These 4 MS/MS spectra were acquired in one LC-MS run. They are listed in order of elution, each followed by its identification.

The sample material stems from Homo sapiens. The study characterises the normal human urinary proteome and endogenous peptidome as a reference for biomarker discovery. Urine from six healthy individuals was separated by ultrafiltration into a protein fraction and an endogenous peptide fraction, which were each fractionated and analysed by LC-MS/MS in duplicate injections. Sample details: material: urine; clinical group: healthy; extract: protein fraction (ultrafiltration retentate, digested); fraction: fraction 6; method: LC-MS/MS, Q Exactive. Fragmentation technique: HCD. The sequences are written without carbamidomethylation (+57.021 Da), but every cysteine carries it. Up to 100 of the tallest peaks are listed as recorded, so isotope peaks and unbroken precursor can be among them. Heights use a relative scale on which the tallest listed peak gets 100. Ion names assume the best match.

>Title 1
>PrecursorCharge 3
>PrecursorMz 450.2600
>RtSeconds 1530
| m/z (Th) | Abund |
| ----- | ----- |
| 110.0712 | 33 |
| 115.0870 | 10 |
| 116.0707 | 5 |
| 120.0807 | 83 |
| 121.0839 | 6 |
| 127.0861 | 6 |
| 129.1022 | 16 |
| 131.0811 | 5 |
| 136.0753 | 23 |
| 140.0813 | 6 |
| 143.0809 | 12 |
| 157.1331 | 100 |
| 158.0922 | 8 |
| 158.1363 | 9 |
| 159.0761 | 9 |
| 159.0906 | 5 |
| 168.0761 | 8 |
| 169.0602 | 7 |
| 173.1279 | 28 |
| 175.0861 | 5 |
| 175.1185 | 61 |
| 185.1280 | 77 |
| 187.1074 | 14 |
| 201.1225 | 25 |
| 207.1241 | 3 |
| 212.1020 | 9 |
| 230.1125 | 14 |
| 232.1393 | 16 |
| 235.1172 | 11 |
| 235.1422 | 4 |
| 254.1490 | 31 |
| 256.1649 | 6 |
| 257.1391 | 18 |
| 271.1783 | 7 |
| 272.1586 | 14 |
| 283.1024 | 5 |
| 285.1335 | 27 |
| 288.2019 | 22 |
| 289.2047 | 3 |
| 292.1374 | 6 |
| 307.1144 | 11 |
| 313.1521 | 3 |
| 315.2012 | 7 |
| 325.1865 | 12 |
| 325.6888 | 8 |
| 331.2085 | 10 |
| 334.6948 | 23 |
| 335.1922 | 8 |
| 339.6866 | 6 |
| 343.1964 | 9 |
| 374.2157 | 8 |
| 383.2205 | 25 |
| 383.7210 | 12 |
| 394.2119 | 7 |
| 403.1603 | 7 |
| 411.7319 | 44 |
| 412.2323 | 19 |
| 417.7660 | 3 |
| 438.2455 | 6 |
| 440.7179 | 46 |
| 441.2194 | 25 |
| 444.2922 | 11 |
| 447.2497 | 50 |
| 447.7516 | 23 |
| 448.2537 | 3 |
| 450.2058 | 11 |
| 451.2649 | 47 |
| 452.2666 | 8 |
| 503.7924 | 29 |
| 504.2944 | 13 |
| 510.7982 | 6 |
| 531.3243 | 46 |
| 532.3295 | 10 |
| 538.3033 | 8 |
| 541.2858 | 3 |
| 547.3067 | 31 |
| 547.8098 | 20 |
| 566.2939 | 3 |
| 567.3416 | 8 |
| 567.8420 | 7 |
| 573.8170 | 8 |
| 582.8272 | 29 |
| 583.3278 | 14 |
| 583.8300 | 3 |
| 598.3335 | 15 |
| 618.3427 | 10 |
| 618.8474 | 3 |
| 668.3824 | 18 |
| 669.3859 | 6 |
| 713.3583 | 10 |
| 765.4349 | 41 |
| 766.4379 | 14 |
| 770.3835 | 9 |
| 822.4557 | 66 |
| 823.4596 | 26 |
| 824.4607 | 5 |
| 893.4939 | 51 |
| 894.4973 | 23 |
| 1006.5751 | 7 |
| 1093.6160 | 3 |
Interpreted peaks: y1 +R at 175.12, y2 +G at 232.14, y3 +V at 331.21, y4 +I at 444.29, y5 +S at 531.32, y6 +H at 668.38, y6++ at 334.69, y7 +P at 765.43, y7++ at 383.22, y8 +G at 822.46, y8++ at 411.73, y9 +A at 893.49, y9++ at 447.25, y10 +L at 1006.58, y10++ at 503.79, y11 +S at 1093.62, y11++ at 547.31, y12++ +A at 582.83, y13++ +A at 618.34, b2 +LA at 185.13, b3 +A at 256.16, b4 +S at 343.20, y1-NH3 at 158.09, y7-H2O++ at 374.22, y9-H2O++ at 438.25, y11-H2O++ at 538.30, y12-H2O++ at 573.82, b4-H2O at 325.19, a2 at 157.13, a4 at 315.20, int. AA-CO at 115.09, int. AS-CO at 131.08, int. AA at 143.08, int. AS at 159.08, int. SL-CO at 173.13, int. SL at 201.12, int. PH-CO at 207.12, int. AAS-H2O at 212.10, int. AAS at 230.11, int. PH at 235.12, int. ASL-H2O at 254.15, int. ASL at 272.16, int. GPH at 292.14, Imm-H at 110.07, a2 13C at 158.14, y7++ 13C at 383.72, y8++ 13C at 412.23, y9++ 13C at 447.75, y9++ 13C2 at 448.25, y10++ 13C at 504.29, y5 13C at 532.33, y11++ 13C at 547.81, y12++ 13C at 583.33, y12++ 13C2 at 583.83, y13++ 13C at 618.85, y6 13C at 669.39, y7 13C at 766.44, y8 13C at 823.46, y8 13C2 at 824.46, y9 13C at 894.50
Proposed peptide: LAASLAGPHSIVGR (near certain)
Molecular formula: C59H101N19O17; Theoretical neutral mass: 1347.7623 Da; Protein match: Extracellular superoxide dismutase [Cu-Zn] (SOD3, P08294); Location: 163-176; Neutral mass: 1347.758 Da

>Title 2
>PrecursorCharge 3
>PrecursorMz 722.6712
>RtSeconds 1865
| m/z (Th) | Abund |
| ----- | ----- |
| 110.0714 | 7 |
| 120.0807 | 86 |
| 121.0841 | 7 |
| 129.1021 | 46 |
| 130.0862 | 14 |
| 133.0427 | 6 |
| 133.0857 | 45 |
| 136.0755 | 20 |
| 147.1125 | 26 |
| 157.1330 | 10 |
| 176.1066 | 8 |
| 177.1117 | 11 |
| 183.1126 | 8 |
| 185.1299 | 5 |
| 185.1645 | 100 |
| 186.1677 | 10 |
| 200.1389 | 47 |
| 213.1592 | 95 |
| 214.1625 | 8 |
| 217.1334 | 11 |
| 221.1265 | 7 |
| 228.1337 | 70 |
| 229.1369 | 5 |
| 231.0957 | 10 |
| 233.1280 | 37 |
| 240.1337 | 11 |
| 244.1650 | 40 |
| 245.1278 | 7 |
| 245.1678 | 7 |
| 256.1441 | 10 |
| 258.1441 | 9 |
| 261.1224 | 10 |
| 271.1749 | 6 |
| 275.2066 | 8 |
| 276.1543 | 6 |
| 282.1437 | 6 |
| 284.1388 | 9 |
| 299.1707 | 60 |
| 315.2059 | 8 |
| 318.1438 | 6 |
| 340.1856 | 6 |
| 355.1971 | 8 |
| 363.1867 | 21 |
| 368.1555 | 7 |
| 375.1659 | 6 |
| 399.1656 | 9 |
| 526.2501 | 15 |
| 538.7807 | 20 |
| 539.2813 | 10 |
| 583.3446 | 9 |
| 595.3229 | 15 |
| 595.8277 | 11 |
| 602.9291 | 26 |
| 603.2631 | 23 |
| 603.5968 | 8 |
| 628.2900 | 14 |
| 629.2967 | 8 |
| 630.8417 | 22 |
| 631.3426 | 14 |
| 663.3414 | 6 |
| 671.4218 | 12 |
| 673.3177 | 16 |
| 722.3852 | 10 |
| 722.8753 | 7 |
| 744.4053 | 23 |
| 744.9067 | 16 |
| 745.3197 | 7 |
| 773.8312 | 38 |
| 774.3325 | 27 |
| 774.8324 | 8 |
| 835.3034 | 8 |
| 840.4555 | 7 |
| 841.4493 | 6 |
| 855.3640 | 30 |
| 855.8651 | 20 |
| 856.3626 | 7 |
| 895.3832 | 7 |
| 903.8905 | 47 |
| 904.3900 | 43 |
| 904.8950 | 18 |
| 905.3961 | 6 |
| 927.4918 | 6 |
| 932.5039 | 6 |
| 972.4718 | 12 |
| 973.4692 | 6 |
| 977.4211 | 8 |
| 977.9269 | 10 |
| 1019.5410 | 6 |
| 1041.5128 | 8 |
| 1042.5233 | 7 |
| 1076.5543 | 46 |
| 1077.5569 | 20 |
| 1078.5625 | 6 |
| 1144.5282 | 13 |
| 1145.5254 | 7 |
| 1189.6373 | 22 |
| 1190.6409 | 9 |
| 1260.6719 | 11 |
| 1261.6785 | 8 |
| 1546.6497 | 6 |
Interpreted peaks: y1 +K at 147.11, y2 +E at 276.15, y3 +S at 363.19, y4 +Y at 526.25, y5 +F at 673.32, y8 +GNK at 972.47, y10 +GN[Deamidated] at 1144.53, y13++ +GCQ at 745.32, y14 +G at 1546.65, y14++ at 773.83, y15++ +Y at 855.36, y16++ +P at 903.89, y16+++ at 602.93, y17++ +F at 977.42, b2 +VL at 213.16, y1-H2O at 129.10, y1-NH3 at 130.09, y2-H2O at 258.14, y16-NH3++ at 895.38, a2 at 185.16, int. FP-CO at 217.13, int. PY-CO at 233.13, int. FP at 245.13, int. PY at 261.12, int. PYG at 318.14, int. PYGG at 375.17, Imm-F at 120.08, Imm-C(cam) at 133.04, Imm-Y at 136.08, Imm-F 13C at 121.08, a2 13C at 186.17, b2 13C at 214.16, y16+++ 13C at 603.26, y16+++ 13C2 at 603.60, y14++ 13C at 774.33, y14++ 13C2 at 774.83, y15++ 13C at 855.87, y15++ 13C2 at 856.36, y16++ 13C at 904.39, y16++ 13C2 at 904.90, y16++ 13C3 at 905.40, y8 13C at 973.47, y17++ 13C at 977.93, y10 13C at 1145.53
Proposed peptide: VLFPYGGCQGN[Deamidated]GNKFYSEK (near certain)
Molecular formula: C98H140N24O30S; Theoretical neutral mass: 2164.9888 Da; Protein match: Protein AMBP (AMBP, P02760); Location: 313-331; Neutral mass: 2164.992 Da

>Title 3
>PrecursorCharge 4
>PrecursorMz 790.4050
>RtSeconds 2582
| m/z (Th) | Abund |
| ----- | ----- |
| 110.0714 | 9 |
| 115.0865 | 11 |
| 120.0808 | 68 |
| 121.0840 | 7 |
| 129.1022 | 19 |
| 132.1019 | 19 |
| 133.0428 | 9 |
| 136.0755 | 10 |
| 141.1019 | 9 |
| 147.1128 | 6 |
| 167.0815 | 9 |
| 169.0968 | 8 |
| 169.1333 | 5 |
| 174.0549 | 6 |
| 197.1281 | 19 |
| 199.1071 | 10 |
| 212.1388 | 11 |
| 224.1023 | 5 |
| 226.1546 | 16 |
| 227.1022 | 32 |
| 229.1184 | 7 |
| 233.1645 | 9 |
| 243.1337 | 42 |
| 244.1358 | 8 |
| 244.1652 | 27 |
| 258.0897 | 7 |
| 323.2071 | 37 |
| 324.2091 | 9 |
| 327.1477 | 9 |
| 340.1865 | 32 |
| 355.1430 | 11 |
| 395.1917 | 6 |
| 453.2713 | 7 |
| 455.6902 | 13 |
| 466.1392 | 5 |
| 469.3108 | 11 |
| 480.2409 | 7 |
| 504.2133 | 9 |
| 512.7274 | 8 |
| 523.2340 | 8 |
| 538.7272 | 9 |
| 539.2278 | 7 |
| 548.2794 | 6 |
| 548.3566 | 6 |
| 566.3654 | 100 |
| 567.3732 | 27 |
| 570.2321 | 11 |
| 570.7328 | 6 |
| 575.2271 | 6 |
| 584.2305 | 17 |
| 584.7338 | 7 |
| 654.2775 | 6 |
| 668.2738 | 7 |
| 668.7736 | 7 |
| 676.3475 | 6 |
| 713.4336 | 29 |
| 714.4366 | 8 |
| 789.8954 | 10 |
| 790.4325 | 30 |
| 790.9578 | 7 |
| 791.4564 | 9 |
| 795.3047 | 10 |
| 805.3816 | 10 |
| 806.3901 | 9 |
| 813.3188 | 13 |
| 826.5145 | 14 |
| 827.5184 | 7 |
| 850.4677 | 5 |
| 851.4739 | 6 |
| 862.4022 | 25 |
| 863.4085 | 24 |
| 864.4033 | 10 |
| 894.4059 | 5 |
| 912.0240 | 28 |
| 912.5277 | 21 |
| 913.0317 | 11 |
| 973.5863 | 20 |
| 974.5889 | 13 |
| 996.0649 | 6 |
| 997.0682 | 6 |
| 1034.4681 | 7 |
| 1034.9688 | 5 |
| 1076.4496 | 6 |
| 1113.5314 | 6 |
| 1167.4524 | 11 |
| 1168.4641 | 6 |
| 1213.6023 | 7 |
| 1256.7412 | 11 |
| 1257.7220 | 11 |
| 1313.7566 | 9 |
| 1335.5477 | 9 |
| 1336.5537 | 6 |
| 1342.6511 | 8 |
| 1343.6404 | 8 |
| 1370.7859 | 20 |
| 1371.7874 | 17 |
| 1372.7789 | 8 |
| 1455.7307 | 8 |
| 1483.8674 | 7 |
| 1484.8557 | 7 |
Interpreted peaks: y1 +K at 147.11, y2 +P at 244.17, y4 +PK at 469.31, y5 +P at 566.37, y6 +F at 713.43, y7 +L at 826.51, y8 +F at 973.59, y11 +PSV at 1256.74, y12 +G at 1313.76, y13 +G at 1370.79, y14 +L at 1483.87, y1-H2O at 129.10, y2-H2O at 226.15, b2-NH3 at 199.11, int. PPK at 323.21, int. PPC at 355.14, int. PAPE at 395.19, int. PPCPS at 539.23, Imm-F at 120.08, Imm-C(cam) at 133.04, Imm-Y at 136.08, Imm-F 13C at 121.08, int. PPK 13C at 324.21, y5 13C at 567.37, y6 13C at 714.44, y7 13C at 827.52, y8 13C at 974.59, y13 13C at 1371.79, y13 13C2 at 1372.78
Proposed peptide: SKYGPPCPSCPAPEFLGGPSVFLFPPKPK (very likely)
Molecular formula: C149H220N34O38S2; Theoretical neutral mass: 3157.5769 Da; Protein match: Immunoglobulin heavy constant gamma 4 (IGHG4, P01861); Location: 100-128; Neutral mass: 3157.591 Da

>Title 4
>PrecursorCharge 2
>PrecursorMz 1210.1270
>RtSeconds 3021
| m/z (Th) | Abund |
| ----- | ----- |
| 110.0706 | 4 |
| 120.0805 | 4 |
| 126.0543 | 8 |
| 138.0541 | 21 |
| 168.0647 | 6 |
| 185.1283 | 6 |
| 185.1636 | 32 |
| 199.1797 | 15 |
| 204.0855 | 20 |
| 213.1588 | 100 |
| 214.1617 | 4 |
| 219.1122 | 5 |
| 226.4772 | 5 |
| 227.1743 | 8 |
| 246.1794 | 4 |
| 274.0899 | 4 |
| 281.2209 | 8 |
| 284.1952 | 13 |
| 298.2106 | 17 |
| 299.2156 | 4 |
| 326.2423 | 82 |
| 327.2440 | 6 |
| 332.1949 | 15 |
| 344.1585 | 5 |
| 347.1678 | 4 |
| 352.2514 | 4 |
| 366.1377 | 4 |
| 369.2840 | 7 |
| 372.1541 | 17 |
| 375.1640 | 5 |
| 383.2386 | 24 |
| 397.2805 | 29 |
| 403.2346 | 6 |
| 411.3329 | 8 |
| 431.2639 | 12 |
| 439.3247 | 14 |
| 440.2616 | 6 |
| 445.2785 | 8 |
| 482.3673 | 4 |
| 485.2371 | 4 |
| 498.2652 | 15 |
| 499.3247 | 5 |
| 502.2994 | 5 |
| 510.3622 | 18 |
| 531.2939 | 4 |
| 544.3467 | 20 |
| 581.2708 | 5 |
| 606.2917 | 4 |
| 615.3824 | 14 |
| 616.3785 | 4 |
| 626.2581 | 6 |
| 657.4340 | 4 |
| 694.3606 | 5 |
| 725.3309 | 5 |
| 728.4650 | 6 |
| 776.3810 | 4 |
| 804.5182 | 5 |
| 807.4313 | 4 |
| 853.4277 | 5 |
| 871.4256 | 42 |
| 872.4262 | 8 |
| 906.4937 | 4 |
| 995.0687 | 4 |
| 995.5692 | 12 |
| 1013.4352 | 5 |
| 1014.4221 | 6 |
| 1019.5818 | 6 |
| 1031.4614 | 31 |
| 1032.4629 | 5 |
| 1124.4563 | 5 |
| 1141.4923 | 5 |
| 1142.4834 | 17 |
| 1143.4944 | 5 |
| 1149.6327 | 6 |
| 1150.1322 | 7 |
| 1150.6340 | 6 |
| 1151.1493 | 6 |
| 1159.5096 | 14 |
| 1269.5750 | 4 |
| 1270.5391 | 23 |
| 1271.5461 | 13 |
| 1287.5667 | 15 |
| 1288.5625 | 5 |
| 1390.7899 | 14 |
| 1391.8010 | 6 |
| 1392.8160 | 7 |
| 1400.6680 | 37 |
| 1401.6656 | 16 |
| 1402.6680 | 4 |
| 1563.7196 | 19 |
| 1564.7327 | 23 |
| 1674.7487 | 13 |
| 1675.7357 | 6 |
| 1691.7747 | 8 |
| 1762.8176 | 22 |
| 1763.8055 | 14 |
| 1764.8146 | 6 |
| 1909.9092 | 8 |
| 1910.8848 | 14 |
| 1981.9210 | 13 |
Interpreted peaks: y2 +VK at 246.18, y3 +H at 383.24, y4 +D at 498.27, y7 +PFE at 871.43, y8 +C at 1031.46, y9 +Q at 1159.51, y10 +Q at 1287.57, y11 +L at 1400.67, y12 +Y at 1563.72, y13 +Q at 1691.77, y14 +A at 1762.82, y15 +F at 1909.91, b2 +LV at 213.16, b3 +L at 326.24, b4 +I at 439.32, b5 +A at 510.36, b6 +F at 657.43, b7 +A at 728.47, b9 +QY at 1019.58, y7-H2O at 853.43, y8-H2O at 1013.44, y8-NH3 at 1014.42, y9-H2O at 1141.49, y9-NH3 at 1142.48, y10-H2O at 1269.58, y10-NH3 at 1270.54, y13-NH3 at 1674.75, a2 at 185.16, a4 at 411.33, a5 at 482.37, int. IA at 185.13, int. LI-CO at 199.18, int. AF at 219.11, int. LI at 227.17, int. LIA at 298.21, int. IAF at 332.19, int. FAQ at 347.17, int. VLIA at 397.28, int. IAFA at 403.23, int. LIAF at 445.28, int. PFEDH at 626.26, Imm-H at 110.07, Imm-F at 120.08, b2 13C at 214.16, int. LIA 13C at 299.22, b3 13C at 327.24, y7 13C at 872.43, y8 13C at 1032.46, y9-NH3 13C at 1143.49, y10-NH3 13C at 1271.55, y10 13C at 1288.56, y11 13C at 1401.67, y11 13C2 at 1402.67, y12 13C at 1564.73
Proposed peptide: LVLIAFAQYLQQCPFEDHVK (near certain)
Molecular formula: C113H171N27O30S; Theoretical neutral mass: 2418.2406 Da; Protein match: Albumin (ALB, P02768); Location: 46-65; Neutral mass: 2418.239 Da